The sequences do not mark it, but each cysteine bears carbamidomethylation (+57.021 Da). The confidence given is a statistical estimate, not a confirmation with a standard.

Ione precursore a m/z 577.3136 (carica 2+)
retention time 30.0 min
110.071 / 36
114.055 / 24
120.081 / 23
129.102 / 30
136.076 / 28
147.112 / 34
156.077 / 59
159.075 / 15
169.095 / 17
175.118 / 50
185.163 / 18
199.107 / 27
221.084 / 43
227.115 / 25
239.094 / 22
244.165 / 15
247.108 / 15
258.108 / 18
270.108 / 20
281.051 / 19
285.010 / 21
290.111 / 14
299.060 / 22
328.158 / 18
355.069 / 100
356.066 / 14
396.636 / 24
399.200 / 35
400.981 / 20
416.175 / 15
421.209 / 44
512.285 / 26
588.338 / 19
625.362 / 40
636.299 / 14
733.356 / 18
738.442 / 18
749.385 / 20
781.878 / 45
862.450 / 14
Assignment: ASEQILLATAH
Certainty: 0.99
Alternatives: none found
Calculated monoisotopic mass: 1152.6139 Da
Precursor error: -1.1 ppm
Share of listed intensity explained: 28%
Bonds covered: 8 of 10
From protein: Lactoperoxidase (LPO, P80025)
Protein positions: 373-383
Peptide ends: one end was not made by the enzyme
What each peak is: Imm-H at 110.071 | y1 at 156.077 | b2 at 159.075 | y2 at 227.115 | b3-H2O at 270.108 | y3 at 328.158 | y4 at 399.200 | b4 at 416.175 | y5 at 512.285 | y6 at 625.362 | y7 at 738.442

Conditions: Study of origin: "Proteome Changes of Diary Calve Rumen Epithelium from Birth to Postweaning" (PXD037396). Organism: Bos taurus. Sample details: strain: Holstein; material: rumen epithelium. The digestion used trypsin. MS/MS on Q Exactive HF, fragmentation by HCD.